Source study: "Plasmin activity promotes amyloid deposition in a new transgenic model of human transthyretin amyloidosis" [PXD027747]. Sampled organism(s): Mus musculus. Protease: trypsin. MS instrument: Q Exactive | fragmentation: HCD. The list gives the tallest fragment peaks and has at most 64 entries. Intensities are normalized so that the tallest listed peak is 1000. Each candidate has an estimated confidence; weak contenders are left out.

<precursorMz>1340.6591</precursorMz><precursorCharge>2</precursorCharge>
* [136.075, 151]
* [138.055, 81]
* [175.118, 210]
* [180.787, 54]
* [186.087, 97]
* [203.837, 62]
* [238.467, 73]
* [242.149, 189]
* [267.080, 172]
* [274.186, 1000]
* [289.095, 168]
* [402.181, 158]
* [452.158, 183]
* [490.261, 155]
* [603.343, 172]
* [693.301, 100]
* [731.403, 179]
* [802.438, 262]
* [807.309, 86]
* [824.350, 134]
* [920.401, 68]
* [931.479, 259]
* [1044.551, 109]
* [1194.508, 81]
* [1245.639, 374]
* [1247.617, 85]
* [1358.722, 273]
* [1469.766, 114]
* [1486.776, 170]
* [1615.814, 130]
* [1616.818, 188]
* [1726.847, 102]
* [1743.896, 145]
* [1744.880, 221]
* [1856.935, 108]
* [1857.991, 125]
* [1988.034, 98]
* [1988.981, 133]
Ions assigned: 136.075: Imm-Y | 175.118: y1 | 186.087: int GQ | 242.149: int QL | 267.080: b2 | 274.186: y2 | 289.095: int CGQ | 402.181: int CGQL | 452.158: b4 | 490.261: y4 | 603.343: y5 | 693.301: b6 | 731.403: y6 | 802.438: y7 | 807.309: b7-NH3 | 824.350: b7 | 920.401: b8-NH3 | 931.479: y8 | 1044.551: y9 | 1194.508: b10 | 1245.639: y11 | 1358.722: y12 | 1469.766: y13-NH3 | 1486.776: y13 | 1615.814: y14 | 1616.818: y14+i | 1726.847: y15-NH3 | 1743.896: y15
Top candidate: YCGQLQMIQEQISNLEAQITDVR (0.99)
PTMs: none | Monoisotopic mass: 2679.2996 Da | Matched intensity: 84% | Cleavages seen: 17 of 22 | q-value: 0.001 | Source protein: Keratin, type I cytoskeletal 9 (KRT9, P35527) | Protein positions: 405-427 | Observed mass: 2679.304 Da | Order taken from the database: Y1-C2, G3-Q4, L5-Q6, S13-N14, T20-D21